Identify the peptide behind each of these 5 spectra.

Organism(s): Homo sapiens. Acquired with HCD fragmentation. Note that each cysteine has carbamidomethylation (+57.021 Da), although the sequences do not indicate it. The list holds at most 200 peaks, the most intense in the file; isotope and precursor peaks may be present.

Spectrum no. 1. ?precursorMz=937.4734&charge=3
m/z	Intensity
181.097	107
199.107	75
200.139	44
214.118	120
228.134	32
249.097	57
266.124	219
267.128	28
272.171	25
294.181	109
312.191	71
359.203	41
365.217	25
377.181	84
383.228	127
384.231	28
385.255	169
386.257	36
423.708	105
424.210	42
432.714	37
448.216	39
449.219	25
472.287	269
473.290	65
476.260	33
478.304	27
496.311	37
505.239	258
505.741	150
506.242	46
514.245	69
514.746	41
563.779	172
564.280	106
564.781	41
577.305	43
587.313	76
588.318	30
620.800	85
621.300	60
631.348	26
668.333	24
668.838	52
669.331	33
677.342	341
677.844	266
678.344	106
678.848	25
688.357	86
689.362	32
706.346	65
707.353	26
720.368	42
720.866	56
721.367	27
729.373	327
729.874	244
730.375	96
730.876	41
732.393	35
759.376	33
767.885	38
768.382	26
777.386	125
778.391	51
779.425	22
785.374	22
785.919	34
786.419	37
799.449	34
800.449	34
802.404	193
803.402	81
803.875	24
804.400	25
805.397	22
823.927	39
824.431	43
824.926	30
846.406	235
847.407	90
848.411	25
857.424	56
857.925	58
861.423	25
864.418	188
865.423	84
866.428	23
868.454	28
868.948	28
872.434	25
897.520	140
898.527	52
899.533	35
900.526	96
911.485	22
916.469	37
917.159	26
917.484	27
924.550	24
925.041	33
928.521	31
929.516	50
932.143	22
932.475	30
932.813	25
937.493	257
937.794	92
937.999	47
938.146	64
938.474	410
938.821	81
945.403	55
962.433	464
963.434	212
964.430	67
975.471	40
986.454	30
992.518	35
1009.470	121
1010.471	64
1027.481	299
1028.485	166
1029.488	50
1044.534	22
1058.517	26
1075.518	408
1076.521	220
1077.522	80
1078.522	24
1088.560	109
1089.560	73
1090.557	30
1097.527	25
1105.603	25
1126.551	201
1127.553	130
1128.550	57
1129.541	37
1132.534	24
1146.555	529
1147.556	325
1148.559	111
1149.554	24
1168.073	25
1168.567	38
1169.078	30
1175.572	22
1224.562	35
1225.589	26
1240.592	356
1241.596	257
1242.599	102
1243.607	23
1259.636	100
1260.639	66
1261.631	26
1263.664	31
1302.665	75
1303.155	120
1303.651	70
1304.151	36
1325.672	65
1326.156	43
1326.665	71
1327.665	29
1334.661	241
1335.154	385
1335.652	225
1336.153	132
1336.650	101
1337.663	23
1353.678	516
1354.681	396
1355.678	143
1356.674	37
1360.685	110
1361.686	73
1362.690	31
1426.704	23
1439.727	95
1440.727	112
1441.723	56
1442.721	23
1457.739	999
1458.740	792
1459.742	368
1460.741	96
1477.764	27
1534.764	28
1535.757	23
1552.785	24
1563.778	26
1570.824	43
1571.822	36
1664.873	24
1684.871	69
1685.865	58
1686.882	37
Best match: HQPLTEASYVNLPTIALCNTDSPLR
How sure: 0.99
Calculated monoisotopic mass: 2809.4069 Da | Precursor neutral mass: 2809.398 Da | Order not shown by the fragments: H1-Q2, P3-L4, P23-R25
Explained peaks: 1457.739 (y13), 1458.740 (y13 isotope), 1146.555 (y10), 1353.678 (b12), 962.433 (y8), 1075.518 (y9), 1354.681 (b12 isotope), 1459.742 (y13 2nd isotope), 1240.592 (b11), 677.342 (b12(2+)), 729.373 (y13(2+)), 1147.556 (y10 isotope), 1027.481 (b9), 472.287 (y4), 677.844 (b12(2+) isotope), 505.239 (b9-H2O(2+)), 1241.596 (b11 isotope), 729.874 (y13(2+) isotope), 846.406 (b8-H2O), 1076.521 (y9 isotope), 266.124 (b2), 963.434 (y8 isotope), 1126.551 (b10), 802.404 (y7), 864.418 (b8), 563.779 (b10(2+)), 385.255 (y3), 1028.485 (b9 isotope), 505.741 (b9-H2O(2+) isotope), 1355.678 (b12 2nd isotope), 1127.553 (b10 isotope), 383.228 (PTIA internal), 777.386 (b7), 1009.470 (b9-H2O), 214.118 (VN internal), 1440.727 (y13-H2O isotope), 1148.559 (y10 2nd isotope), 1360.685 (y12), 294.181 (PLT-H2O internal), 181.097 (PT-H2O internal), 564.280 (b10(2+) isotope), 678.344 (b12(2+) 2nd isotope), 423.708 (b8-H2O(2+)), 1242.599 (b11 2nd isotope), 1259.636 (y11), 730.375 (y13(2+) 2nd isotope), 1460.741 (y13 3rd isotope), 1439.727 (y13-H2O), 847.407 (b8-H2O isotope), 688.357 (y6), 620.800 (b11(2+)), 865.423 (b8 isotope), 377.181 (YVN internal), 803.402 (y7 isotope), 1077.522 (y9 2nd isotope), 587.313 (y5), 199.107 (PT internal), 1361.686 (y12 isotope), 312.191 (PLT internal), 1684.871 (y15), 514.245 (b9(2+)), 964.430 (y8 2nd isotope), 1260.639 (y11 isotope), 473.290 (y4 isotope), 706.346 (b6), 1010.471 (b9-H2O isotope), 621.300 (b11(2+) isotope), 1685.865 (y15 isotope), 1128.550 (b10 2nd isotope), 249.097 (b2-NH3), 720.866 (y13-NH3(2+)), 1441.723 (y13-H2O 2nd isotope), 945.403 (y8-NH3), 778.391 (b7 isotope), 1029.488 (b9 2nd isotope), 506.242 (b9-H2O(2+) 2nd isotope), 824.431 (b15-H2O(2+) isotope), 577.305 (b5), 1570.824 (y14), 424.210 (b8-H2O(2+) isotope), 720.368 (y13-H2O(2+)), 564.781 (b10(2+) 2nd isotope), 514.746 (b9(2+) isotope), 730.876 (y13(2+) 3rd isotope), 823.927 (b15-H2O(2+)), 1168.567 (y21(2+) isotope), 767.885 (b14-NH3(2+)), 1686.882 (y15 2nd isotope), 496.311 (PTIAL internal), 786.419 (y14(2+) isotope), 432.714 (b8(2+)), 1356.674 (b12 3rd isotope), 1571.822 (y14 isotope), 386.257 (y3 isotope), 785.919 (y14(2+)), 476.260 (b4), 759.376 (b7-H2O), 228.134 (y4-NH3(2+)), 689.362 (y6 isotope), 1362.690 (y12 2nd isotope), 824.926 (b15-H2O(2+) 2nd isotope), 588.318 (y5 isotope), 1169.078 (y21(2+) 2nd isotope), 384.231 (PTIA internal isotope), 868.454 (b16(2+)), 267.128 (b2 isotope), 868.948 (b16(2+) isotope), 721.367 (y13-NH3(2+) isotope), 768.382 (b14-NH3(2+) isotope), 707.353 (b6 isotope), 804.400 (y7 2nd isotope), 1168.073 (y21(2+)), 678.848 (b12(2+) 3rd isotope), 848.411 (b8-H2O 2nd isotope), 1664.873 (b15), 668.333 (b12-H2O(2+)), 1149.554 (y10 3rd isotope), 1078.522 (y9 3rd isotope), 866.428 (b8 2nd isotope), 1243.607 (b11 3rd isotope), 1442.721 (y13-H2O 3rd isotope), 785.374 (y7-NH3), 805.397 (y7 3rd isotope)

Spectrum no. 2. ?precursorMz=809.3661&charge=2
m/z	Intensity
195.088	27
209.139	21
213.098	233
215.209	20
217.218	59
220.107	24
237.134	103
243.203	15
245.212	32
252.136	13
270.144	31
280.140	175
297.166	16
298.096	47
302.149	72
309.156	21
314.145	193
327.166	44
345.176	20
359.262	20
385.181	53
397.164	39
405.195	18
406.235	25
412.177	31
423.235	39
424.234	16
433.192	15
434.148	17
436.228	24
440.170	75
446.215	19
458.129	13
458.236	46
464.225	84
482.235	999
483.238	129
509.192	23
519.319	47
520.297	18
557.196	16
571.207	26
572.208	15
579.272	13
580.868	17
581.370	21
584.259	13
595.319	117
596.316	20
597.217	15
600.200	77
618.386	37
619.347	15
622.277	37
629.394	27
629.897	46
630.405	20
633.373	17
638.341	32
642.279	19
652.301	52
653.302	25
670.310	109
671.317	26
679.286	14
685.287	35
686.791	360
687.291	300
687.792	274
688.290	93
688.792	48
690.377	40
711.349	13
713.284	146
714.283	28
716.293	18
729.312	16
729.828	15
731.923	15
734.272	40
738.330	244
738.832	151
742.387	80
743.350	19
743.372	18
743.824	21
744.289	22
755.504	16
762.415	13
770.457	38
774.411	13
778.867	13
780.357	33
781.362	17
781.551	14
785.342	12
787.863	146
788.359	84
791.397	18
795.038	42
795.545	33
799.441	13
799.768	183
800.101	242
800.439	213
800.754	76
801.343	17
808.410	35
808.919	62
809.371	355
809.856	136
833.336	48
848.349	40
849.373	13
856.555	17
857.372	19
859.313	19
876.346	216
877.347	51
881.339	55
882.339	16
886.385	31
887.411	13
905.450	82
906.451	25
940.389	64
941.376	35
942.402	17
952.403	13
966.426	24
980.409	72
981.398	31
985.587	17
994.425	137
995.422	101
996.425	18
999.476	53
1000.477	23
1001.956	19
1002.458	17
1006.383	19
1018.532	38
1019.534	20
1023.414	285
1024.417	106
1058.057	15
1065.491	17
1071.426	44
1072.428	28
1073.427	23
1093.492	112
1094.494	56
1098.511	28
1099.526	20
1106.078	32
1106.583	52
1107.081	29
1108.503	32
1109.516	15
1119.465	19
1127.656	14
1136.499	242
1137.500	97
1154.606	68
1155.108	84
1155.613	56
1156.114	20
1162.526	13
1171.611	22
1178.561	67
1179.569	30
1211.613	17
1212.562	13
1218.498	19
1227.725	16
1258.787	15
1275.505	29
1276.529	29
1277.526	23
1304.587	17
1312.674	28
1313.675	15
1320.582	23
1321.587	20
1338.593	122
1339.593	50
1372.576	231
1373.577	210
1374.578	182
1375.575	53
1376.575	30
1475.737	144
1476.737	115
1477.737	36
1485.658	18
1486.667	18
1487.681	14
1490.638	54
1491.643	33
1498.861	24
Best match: [Carbamyl]-VHCCLYFIPATGH
How sure: 0.99
Calculated monoisotopic mass: 1616.7228 Da | Taxon: Homo sapiens | Precursor neutral mass: 1616.718 Da | Order not shown by the fragments: G12-H13
Explained peaks: 482.235 (y5), 809.371 (p(2+)), 1023.414 (b7), 738.330 (y12(2+)), 1136.499 (b8), 213.098 (y2), 876.346 (b6), 314.145 (y3), 280.140 (b2), 738.832 (y12(2+) isotope), 713.284 (b5), 483.238 (y5 isotope), 1338.593 (y11), 595.319 (y6), 1024.417 (b7 isotope), 995.422 (a7), 1137.500 (b8 isotope), 464.225 (y5-H2O), 905.450 (y8), 742.387 (y7), 600.200 (b4), 440.170 (b3), 1178.561 (y10), 385.181 (y4), 877.347 (b6 isotope), 1339.593 (y11 isotope), 298.096 (HC internal), 327.166 (PATG internal), 848.349 (a6), 1018.532 (y9), 685.287 (a5), 1108.503 (a8), 412.177 (a3), 270.144 (PAT internal), 1179.569 (y10 isotope), 714.283 (b5 isotope), 195.088 (y2-H2O), 571.207 (HCCL internal), 906.451 (y8 isotope), 1320.582 (y11-H2O), 1321.587 (y11-H2O isotope), 1019.534 (y9 isotope), 996.425 (a7 isotope), 434.148 (CCL internal), 1304.587 (b10), 597.217 (CCLY internal), 1109.516 (a8 isotope), 572.208 (a4), 458.129 (HCC internal)

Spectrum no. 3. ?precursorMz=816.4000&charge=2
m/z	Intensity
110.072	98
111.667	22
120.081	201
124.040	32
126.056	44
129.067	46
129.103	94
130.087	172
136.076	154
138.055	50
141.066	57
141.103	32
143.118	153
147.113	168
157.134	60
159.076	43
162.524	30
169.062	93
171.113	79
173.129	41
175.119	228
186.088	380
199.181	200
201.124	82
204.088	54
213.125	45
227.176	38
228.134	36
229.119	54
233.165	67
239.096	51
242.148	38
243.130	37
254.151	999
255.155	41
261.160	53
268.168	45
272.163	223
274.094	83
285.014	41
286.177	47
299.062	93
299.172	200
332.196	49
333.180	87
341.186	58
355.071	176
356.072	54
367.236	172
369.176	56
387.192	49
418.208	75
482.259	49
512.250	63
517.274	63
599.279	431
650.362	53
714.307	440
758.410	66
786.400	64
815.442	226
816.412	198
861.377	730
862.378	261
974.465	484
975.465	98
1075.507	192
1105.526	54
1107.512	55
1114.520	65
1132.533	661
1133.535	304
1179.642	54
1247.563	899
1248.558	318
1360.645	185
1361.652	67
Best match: GTLLDGTLFDSSYSR
How sure: 0.99
Calculated monoisotopic mass: 1630.7839 Da | Taxon: Homo sapiens | Precursor neutral mass: 1630.785 Da | Order not shown by the fragments: G1-T2, S12-S14
Explained peaks: 254.151 (b3-H2O), 1247.563 (y11), 861.377 (y7), 1132.533 (y10), 974.465 (y8), 714.307 (y6), 599.279 (y5), 1248.558 (y11 isotope), 1133.535 (y10 isotope), 862.378 (y7 isotope), 175.119 (y1), 272.163 (b3), 120.081 (immonium F), 199.181 (LL-CO internal), 1075.507 (y9), 1360.645 (y12), 367.236 (b4-H2O), 136.076 (immonium Y), 975.465 (y8 isotope), 201.124 (LD-CO internal), 233.165 (LF-CO internal), 1361.652 (y12 isotope), 1114.520 (y10-H2O), 512.250 (y4), 141.066 (b2-H2O), 229.119 (LD internal), 261.160 (LF internal), 387.192 (LDGT internal), 482.259 (b5-H2O), 159.076 (b2), 255.155 (b3-H2O isotope), 227.176 (LL internal)

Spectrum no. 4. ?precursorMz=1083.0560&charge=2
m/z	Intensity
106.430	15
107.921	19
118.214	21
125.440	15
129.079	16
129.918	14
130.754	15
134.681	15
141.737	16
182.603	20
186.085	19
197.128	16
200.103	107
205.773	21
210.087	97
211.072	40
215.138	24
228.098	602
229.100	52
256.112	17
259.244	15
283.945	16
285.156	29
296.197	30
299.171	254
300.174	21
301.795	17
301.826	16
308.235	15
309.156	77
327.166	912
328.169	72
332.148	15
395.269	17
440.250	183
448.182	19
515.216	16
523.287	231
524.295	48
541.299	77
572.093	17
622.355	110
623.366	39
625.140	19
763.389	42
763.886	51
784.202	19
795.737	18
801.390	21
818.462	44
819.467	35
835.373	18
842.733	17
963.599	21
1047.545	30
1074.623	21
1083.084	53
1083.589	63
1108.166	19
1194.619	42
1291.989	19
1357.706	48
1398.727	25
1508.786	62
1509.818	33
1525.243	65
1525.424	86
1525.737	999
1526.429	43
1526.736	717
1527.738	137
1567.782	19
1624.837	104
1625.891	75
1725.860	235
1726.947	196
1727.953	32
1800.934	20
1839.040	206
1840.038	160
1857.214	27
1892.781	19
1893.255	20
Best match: [Acetyl]-NAVITVPAYFNDSQRQATK
How sure: 0.90
Calculated monoisotopic mass: 2164.0913 Da | Precursor neutral mass: 2164.097 Da | Order not shown by the fragments: N1-A2, P7-K19
Explained peaks: 1525.737 (y13), 327.166 (b3), 1526.736 (y13 isotope), 228.098 (b2), 299.171 (a3), 1725.860 (y15), 523.287 (b5-H2O), 440.250 (b4), 1527.738 (y13 2nd isotope), 622.355 (b6-H2O), 200.103 (a2), 210.087 (b2-H2O), 309.156 (b3-H2O), 541.299 (b5), 328.169 (b3 isotope), 229.100 (b2 isotope), 524.295 (b5-H2O isotope), 211.072 (b2-NH3), 215.138 (IT internal), 300.174 (a3 isotope), 197.128 (VP internal)

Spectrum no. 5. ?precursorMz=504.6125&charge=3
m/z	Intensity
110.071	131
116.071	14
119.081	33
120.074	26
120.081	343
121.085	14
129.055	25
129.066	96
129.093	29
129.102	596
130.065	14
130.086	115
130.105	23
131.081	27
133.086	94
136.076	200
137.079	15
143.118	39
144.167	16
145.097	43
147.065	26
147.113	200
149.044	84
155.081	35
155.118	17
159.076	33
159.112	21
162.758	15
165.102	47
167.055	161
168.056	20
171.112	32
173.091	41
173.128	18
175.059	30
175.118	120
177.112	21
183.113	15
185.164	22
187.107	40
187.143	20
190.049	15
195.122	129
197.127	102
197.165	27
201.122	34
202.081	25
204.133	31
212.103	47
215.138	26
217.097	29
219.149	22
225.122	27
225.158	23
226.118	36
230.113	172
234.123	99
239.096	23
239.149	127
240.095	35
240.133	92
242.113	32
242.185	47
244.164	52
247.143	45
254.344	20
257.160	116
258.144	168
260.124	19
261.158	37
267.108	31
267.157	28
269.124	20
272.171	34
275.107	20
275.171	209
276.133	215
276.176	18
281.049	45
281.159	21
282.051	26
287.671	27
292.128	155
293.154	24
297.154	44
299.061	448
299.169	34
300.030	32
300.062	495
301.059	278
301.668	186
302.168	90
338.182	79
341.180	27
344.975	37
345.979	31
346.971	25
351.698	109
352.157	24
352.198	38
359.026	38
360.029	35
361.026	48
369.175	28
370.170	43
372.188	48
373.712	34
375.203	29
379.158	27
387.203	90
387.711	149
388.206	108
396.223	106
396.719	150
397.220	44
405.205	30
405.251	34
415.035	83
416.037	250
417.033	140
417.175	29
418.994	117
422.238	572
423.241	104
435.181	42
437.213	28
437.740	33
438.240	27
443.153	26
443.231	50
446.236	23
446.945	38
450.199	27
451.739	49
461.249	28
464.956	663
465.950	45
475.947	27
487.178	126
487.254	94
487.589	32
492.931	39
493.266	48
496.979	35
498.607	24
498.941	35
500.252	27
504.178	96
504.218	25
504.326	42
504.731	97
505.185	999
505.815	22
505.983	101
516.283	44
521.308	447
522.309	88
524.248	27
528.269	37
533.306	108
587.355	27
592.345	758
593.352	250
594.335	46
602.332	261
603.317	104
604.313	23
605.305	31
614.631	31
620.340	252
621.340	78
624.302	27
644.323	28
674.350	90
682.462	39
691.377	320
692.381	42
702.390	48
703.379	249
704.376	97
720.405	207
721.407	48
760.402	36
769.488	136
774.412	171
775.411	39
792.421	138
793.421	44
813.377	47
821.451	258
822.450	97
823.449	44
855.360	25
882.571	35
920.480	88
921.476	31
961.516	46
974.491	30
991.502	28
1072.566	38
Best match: KLYQSATQAVFQK
How sure: 0.99
Calculated monoisotopic mass: 1510.8144 Da | Taxon: Homo sapiens | Precursor neutral mass: 1510.816 Da | Order not shown by the fragments: K1-L2
Explained peaks: 592.345 (y5), 129.102 (y1-H2O), 422.238 (y3), 521.308 (y4), 120.081 (immonium F), 691.377 (b6), 602.332 (b5-H2O), 821.451 (y7), 620.340 (b5), 593.352 (y5 isotope), 703.379 (y6-NH3), 276.133 (FQ internal), 275.171 (y2), 720.405 (y6), 136.076 (immonium Y), 147.113 (y1), 301.668 (b5-H2O(2+)), 230.113 (TQ internal), 774.412 (b7-H2O), 258.144 (y2-NH3), 292.128 (YQ internal), 396.719 (b7(2+)), 387.711 (b7-H2O(2+)), 792.421 (b7), 257.160 (y2-H2O), 130.086 (y1-NH3), 533.306 (b4), 388.206 (b7-NH3(2+)), 423.241 (y3 isotope), 603.317 (b5-NH3), 822.450 (y7 isotope), 704.376 (y6-NH3 isotope), 487.254 (b9-H2O(2+)), 674.350 (b6-NH3), 302.168 (b5-H2O(2+) isotope), 522.309 (y4 isotope), 920.480 (b8), 621.340 (b5 isotope), 451.739 (b8-H2O(2+)), 721.407 (y6 isotope), 372.188 (ATQA internal), 212.103 (TQ-H2O internal), 242.185 (b2), 961.516 (y9-H2O), 247.143 (VF internal), 793.421 (b7 isotope), 823.449 (y7 2nd isotope), 397.220 (b7(2+) isotope), 516.283 (b4-NH3), 145.097 (AT-CO internal), 692.381 (b6 isotope), 173.091 (AT internal), 143.118 (AV-CO internal), 775.411 (b7-H2O isotope), 1072.566 (b10-H2O), 261.158 (y4(2+)), 155.081 (AT-H2O internal), 498.941 (p-NH3(3+)), 299.169 (QAV internal), 405.251 (b3), 437.740 (y8-H2O(2+)), 159.076 (SA internal), 242.113 (SAT-H2O internal), 171.112 (AV internal), 921.476 (b8 isotope), 405.205 (y3-NH3), 974.491 (b9-NH3), 375.203 (VFQ internal), 267.157 (b4(2+)), 991.502 (b9), 379.158 (YQS internal), 438.240 (y8-H2O(2+) isotope), 450.199 (YQSA internal), 131.081 (SA-CO internal), 498.607 (p-H2O(3+)), 446.236 (QAVF internal), 130.105 (y1-H2O isotope), 225.158 (b2-NH3), 219.149 (VF-CO internal), 260.124 (SAT internal), 276.176 (y2 isotope), 137.079 (immonium Y isotope), 121.085 (immonium F isotope)